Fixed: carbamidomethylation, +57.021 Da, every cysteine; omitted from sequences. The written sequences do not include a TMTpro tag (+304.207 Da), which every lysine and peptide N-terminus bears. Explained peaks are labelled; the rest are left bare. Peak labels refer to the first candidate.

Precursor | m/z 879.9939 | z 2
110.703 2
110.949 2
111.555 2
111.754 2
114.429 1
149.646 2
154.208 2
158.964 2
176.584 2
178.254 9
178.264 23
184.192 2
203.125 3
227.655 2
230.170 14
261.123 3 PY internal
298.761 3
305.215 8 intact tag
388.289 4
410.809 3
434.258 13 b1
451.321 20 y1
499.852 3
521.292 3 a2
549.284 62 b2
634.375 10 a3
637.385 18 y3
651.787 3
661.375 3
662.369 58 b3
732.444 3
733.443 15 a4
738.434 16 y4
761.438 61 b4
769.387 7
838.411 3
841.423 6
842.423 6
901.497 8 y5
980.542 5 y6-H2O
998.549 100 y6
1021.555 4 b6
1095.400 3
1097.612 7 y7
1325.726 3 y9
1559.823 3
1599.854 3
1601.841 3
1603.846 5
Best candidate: EDLVPYTGEK
Assignment confidence: 99%
Modified residues: only the fixed ones; Molecular formula: C67[13C]14H129N13[15N]4O25; Theoretical neutral mass: 1757.9697 Da; Matched intensity: 76%; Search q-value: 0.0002; Source protein: Tropomodulin-1 (Tmod1, P49813); Taxon: Mus musculus

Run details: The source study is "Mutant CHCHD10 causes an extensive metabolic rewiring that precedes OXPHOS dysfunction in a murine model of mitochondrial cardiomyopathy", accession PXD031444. Species sampled: Mus musculus. Conditions of this sample: material: heart. Protease for the digest: trypsin. These are HCD spectra acquired on Orbitrap Fusion Lumos.